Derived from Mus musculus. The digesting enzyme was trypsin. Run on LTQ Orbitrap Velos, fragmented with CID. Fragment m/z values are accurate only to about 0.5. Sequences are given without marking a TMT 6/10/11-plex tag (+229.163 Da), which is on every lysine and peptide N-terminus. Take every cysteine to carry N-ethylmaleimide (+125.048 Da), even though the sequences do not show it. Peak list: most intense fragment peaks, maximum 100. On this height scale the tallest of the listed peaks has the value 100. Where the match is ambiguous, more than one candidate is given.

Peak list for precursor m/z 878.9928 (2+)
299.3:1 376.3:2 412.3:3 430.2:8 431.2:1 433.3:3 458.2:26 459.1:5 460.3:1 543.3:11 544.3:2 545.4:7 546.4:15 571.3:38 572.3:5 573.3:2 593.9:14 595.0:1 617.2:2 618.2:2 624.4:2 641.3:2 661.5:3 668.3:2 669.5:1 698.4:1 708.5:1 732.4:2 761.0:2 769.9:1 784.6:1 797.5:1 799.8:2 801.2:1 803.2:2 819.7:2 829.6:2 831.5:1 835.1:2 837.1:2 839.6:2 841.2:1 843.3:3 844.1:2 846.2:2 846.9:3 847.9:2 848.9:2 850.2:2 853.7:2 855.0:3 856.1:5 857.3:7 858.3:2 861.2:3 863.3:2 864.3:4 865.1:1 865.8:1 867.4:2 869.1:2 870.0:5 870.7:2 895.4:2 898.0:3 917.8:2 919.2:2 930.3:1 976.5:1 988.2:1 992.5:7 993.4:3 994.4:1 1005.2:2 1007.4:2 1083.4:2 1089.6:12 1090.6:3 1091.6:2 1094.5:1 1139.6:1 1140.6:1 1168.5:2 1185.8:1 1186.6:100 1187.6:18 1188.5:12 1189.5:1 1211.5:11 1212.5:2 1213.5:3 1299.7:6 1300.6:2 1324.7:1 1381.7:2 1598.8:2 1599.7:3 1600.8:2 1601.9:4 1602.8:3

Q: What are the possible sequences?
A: CIPPPYADLGK [0.99]

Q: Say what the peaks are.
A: 376.3 y1 +K, 433.3 y2 +G, 546.4 y3 +L, 732.4 y5 +AD, 992.5 y7 +PY, 1089.6 y8 +P, 545.4 y8^2, 1186.6 y9 +P, 593.9 y9^2, 1299.7 y10 +I, 458.2 b1 +C, 571.3 b2 +I, 668.3 b3 +P, 1211.5 b8, 1168.5 y9-18, 641.3 y10-18^2, 430.2 a1, 543.3 a2, 870.0 parent-18^2, 459.1 b1+i, 572.3 b2+i, 993.4 y7+i, 1090.6 y8+i, 1187.6 y9+i, 1212.5 b8+i, 1300.6 y10+i

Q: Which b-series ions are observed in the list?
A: b1, b2, b3 and b8.

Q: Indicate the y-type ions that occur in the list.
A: y1, y2, y3, y5, y7, y8, y9 and y10.

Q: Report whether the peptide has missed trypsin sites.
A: Count: 0.